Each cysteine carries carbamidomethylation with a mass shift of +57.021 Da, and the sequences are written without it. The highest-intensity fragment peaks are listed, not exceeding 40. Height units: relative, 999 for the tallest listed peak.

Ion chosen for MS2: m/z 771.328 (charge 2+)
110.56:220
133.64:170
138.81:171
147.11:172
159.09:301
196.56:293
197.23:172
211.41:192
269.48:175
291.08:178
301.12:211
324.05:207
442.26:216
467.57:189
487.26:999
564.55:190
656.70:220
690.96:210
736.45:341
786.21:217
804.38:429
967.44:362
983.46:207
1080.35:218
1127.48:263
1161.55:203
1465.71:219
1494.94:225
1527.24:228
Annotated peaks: 487.26 -> y4, 804.38 -> y7, 967.44 -> y8, 1127.48 -> y9, 159.09 -> immonium W
Candidates, best first: {"MPWCYTTDPNTR": "90%"}
Modified residues: only the fixed ones | Explained intensity: 32% | Neutral mass: 1540.641 Da | Stretches of unproven order: M1-W3, T6-D8, P9-R12

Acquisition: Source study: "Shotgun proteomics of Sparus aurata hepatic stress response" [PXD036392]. Origin (species): Sparus aurata. Recorded for this sample: material: liver; trial: net handling; time: 45 days. Enzymatic digestion was performed using trypsin. Data were collected on Q Exactive.